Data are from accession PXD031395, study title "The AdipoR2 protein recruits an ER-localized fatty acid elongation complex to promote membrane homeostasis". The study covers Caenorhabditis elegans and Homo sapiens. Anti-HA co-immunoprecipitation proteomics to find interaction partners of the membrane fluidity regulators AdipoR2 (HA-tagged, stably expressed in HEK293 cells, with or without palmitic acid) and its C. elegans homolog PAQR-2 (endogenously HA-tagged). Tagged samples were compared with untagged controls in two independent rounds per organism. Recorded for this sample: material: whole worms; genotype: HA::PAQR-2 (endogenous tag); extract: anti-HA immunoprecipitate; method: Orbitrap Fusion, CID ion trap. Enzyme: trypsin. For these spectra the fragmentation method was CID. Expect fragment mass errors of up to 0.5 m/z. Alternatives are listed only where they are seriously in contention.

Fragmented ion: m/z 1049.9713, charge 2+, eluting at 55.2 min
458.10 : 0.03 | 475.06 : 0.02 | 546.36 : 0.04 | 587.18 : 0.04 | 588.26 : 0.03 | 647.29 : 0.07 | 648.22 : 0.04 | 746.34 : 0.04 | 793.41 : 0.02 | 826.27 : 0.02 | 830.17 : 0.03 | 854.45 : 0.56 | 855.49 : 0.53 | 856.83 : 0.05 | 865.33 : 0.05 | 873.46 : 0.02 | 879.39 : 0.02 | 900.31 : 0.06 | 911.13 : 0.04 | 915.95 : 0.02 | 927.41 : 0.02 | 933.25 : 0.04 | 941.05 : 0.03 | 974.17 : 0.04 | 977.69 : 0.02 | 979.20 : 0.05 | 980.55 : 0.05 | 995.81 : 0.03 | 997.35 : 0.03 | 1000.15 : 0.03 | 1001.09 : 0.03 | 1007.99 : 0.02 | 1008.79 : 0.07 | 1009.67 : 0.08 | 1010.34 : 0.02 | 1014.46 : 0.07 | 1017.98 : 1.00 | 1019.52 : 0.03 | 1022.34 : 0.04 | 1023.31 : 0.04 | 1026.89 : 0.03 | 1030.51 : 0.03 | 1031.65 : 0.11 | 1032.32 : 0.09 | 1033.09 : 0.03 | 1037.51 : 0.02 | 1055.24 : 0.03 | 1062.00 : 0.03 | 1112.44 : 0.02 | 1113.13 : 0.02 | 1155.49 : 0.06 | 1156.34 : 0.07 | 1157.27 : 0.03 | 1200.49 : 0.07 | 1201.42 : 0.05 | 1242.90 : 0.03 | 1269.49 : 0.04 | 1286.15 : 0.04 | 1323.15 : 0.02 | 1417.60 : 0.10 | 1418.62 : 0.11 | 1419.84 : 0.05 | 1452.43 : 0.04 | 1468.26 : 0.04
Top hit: SFAM(+15.99)EVC(+45.99)LTGN(+0.98)HVTAQEAK
Conf.: 40%
Could also be: SFAM(+15.99)EVC(+45.99)LTGNHVTAQEAK as its M+1 isotope (confidence 15%)
The extra dalton could be deamidation or an isotope peak.
Neutral mass: 2097.928 Da
Identified fragments, taking the likeliest candidate: 458.10 is y4-NH3, 475.06 is y4, 546.36 is y5, 647.29 is y6, 648.22 is y6 isotope, 746.34 is y7, 830.17 is b7, 865.33 is y8-H2O, 980.55 is y9-H2O, 1037.51 is y10-H2O, 1269.49 is y12, 1418.62 is y13, 1452.43 is b13